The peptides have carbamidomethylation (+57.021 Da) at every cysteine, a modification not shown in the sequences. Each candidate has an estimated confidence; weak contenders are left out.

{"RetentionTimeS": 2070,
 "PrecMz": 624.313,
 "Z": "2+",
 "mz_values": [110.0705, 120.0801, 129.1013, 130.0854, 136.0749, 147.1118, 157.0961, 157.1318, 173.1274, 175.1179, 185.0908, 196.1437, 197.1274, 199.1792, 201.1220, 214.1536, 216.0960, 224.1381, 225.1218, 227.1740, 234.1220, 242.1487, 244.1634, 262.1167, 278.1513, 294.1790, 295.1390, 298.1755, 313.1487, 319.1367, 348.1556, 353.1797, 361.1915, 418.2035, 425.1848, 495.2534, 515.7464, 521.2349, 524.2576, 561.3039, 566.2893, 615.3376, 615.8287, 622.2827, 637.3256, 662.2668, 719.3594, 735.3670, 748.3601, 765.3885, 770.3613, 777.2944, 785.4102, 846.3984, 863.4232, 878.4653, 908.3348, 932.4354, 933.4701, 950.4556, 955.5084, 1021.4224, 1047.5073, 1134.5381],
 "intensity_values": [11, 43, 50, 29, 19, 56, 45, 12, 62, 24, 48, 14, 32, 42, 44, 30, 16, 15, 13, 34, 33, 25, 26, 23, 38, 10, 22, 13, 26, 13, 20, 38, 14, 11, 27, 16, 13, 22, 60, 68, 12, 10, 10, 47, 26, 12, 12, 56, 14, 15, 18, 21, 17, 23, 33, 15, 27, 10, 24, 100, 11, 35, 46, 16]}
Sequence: ISPSQLTNEMK (very strong, 99%)
Chemical formula: C52H90N14O19S
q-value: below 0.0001
Precursor neutral mass: 1246.611 Da
Order not fixed by the main ion series: N8-E9
Peak labels:
* 129.1013 = y1-H2O
* 130.0854 = y1-NH3
* 147.1118 = y1
* 173.1274 = a2
* 201.1220 = b2
* 278.1513 = y2
* 295.1390 = int. PSQ-H2O
* 298.1755 = b3
* 313.1487 = int. PSQ
* 495.2534 = b5-H2O
* 515.7464 = y9-NH3++
* 521.2349 = y4
* 524.2576 = y9++
* 622.2827 = y5
* 735.3670 = y6
* 846.3984 = y7-NH3
* 863.4232 = y7
* 950.4556 = y8
* 1047.5073 = y9
* 1134.5381 = y10

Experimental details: Proteolytic enzyme: trypsin. Peptides were fragmented with HCD and the spectra were recorded on Orbitrap Exploris 480.